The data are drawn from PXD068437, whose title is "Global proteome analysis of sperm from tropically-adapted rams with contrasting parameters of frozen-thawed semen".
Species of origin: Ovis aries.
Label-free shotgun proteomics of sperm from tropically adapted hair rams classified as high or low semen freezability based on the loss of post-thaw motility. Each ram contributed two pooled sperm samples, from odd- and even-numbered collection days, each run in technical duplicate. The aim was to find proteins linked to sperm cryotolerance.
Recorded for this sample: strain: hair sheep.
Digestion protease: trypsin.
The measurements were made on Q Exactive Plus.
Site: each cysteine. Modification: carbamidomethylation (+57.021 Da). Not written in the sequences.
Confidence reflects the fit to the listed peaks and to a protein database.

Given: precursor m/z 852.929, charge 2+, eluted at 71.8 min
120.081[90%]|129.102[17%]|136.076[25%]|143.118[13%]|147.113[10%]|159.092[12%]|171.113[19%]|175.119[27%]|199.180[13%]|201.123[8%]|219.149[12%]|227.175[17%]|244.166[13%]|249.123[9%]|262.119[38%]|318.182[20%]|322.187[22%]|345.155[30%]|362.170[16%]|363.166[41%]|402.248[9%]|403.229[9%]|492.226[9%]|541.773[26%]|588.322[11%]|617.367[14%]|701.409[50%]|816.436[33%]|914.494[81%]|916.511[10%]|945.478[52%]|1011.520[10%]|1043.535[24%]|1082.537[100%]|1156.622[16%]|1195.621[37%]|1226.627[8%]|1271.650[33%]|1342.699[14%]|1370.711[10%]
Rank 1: FNTFIHEDLWNIR (99%)
Modified residues: none
Elemental formula: C80H113N21O21
Calculated mass: 1703.8420 Da
Intensity explained: 58%
Cleavages seen: 10 of 12
Neutral mass: 1703.843 Da
Assignments:
- 175.119: y1+
- 402.248: y3+
- 588.322: y4+
- 701.409: y5+
- 816.436: y6+
- 945.478: y7+
- 1082.537: y8+
- 541.773: y8++
- 1195.621: y9+
- 1342.699: y10+
- 262.119: b2+
- 363.166: b3+
- 345.155: b3-H2O+
- 492.226: b4-H2O+
- 249.123: int(TF)
- 120.081: imm(F)
- 159.092: imm(W)